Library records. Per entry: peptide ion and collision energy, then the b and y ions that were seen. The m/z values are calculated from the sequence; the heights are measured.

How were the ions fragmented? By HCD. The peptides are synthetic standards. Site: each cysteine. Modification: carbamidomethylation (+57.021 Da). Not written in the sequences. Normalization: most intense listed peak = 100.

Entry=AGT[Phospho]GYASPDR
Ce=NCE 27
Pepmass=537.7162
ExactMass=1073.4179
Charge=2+
MZ  I  label
129.066  4  b2
175.119  7  y1
310.080  11  b3
354.669  2  y6++
367.101  3  b4
383.180  1  y7++
387.199  28  y3
474.231  48  y4
530.165  5  b5
545.268  100  y5
601.202  2  b6
708.331  27  y6
765.353  31  y7

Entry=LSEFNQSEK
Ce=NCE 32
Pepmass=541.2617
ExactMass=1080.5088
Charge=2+
MZ  I  label
147.113  8  y1
201.123  29  b2
276.155  4  y2
330.166  4  b3
363.187  20  y3
376.682  2  y6++
484.720  2  y8++
491.246  10  y4
605.289  30  y5
752.357  58  y6
881.400  69  y7
968.432  100  y8

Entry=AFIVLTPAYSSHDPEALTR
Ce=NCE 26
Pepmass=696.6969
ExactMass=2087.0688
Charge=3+
MZ  I  label
219.113  44  b2
332.197  38  b3
431.265  15  b4
460.288  3  y4
544.349  5  b5
556.770  2  y10++
638.302  8  y11++
645.397  3  b6
673.820  4  y12++
686.383  23  y6
722.347  100  y13++
772.871  74  y14++
801.410  6  y7
829.413  75  y15++
878.947  67  y16++
935.489  25  y17++
938.469  5  y8
1025.501  5  y9
1112.533  7  y10
1275.596  3  y11
1443.686  5  y13

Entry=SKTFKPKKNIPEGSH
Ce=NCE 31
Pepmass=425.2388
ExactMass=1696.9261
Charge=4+
MZ  I  label
156.077  44  y1
216.134  32  b2
243.109  9  y2
263.616  87  y5++
296.676  2  b5++
300.130  31  y3
317.182  6  b3
353.882  3  b9+++
369.537  5  y10+++
391.577  12  b10+++
409.250  2  b7++
412.235  4  y11+++
423.927  5  b11+++
429.173  29  y4
441.227  2  y8++
461.258  3  y12+++
464.250  4  b4
473.298  4  b8++
494.940  23  y13+++
526.226  100  y5
530.319  13  b9++
537.639  4  y14+++
553.801  20  y10++
586.861  14  b10++
592.345  5  b5
617.849  9  y11++
639.310  3  y6
881.448  2  y8

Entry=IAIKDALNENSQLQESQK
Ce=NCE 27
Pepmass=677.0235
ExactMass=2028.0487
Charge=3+
MZ  I  label
147.113  20  y1
185.128  41  b2
275.171  9  y2
298.213  8  b3
362.203  44  y3
366.698  5  y6++
420.253  11  b8++
430.727  6  y7++
474.243  9  y8++
484.774  22  b9++
491.246  54  y4
531.265  7  y9++
541.334  13  b5
541.796  14  b10++
585.312  50  b11++
612.372  21  b6
619.305  86  y5
649.341  9  b12++
652.807  3  y11++
705.883  10  b13++
725.456  41  b7
732.389  100  y6
834.434  3  b15++
839.499  29  b8
860.447  39  y7
866.429  6  y15++
922.971  20  y16++
941.979  9  b17++
947.479  61  y8
958.490  14  y17++
968.541  29  b9
1061.522  35  y9
1082.584  16  b10
1169.616  6  b11
1190.565  4  y10
1297.675  6  b12
1304.608  3  y11
1410.759  3  b13

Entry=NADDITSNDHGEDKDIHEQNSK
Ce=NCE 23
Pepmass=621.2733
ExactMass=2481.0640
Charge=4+
MZ  I  label
186.087  25  b2
301.114  4  b3
416.141  4  b4
428.220  9  y7++
512.906  1  y13+++
529.225  4  b5
549.781  3  y9++
589.263  3  y15+++
605.289  3  y5
607.294  3  y10++
618.273  10  y16+++
651.956  42  y17+++
689.651  14  y18+++
700.326  1  y12++
727.993  29  y19+++
766.335  100  y20+++
768.856  3  y13++
790.014  13  y21+++
814.327  4  b15++
883.390  1  y15++
926.906  3  y16++
977.430  5  y17++

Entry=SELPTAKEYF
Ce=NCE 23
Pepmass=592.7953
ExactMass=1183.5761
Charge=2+
MZ  I  label
166.086  19  y1
217.082  81  b2
329.150  5  y2
330.166  43  b3
427.219  2  b4
428.216  57  y7++
428.724  18  b8++
484.758  44  y8++
510.256  4  b9++
586.287  3  y4
599.304  2  b6
657.324  3  y5
758.372  5  y6
855.425  100  y7
856.441  36  b8
968.509  11  y8
1019.504  13  b9

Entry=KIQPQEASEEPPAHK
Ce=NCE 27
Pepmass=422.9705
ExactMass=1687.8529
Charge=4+
MZ  I  label
147.113  13  y1
185.626  2  b3++
242.186  5  b2
275.161  20  y5++
284.172  7  y2
298.182  2  b5++
355.209  4  y3
362.703  3  b6++
370.245  45  b3
404.203  4  y7++
440.546  4  y12+++
447.719  24  y8++
452.262  26  y4
467.298  6  b4
483.238  12  y9++
547.759  6  y10++
549.314  100  y5
595.356  9  b5
678.357  9  y6
724.399  10  b6
795.436  2  b7
807.400  4  y7
894.432  7  y8
1011.511  1  b9

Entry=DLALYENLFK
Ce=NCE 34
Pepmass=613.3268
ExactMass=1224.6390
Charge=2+
MZ  I  label
147.113  7  y1
229.118  100  b2
294.181  16  y2
300.155  55  b3
407.211  1  y6++
407.265  8  y3
413.239  4  b4
521.308  14  y4
650.351  20  y5
813.414  62  y6
926.498  35  y7
997.535  41  y8

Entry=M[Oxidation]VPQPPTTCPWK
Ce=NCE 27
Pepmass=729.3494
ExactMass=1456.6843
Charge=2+
MZ  I  label
247.111  13  b2
344.164  2  b3
430.245  3  y3
445.215  2  y7++
472.222  4  b4
493.742  38  y8++
590.276  2  y4
606.298  40  y10++
889.424  7  y7
986.476  100  y8
1114.535  1  y9
1211.588  44  y10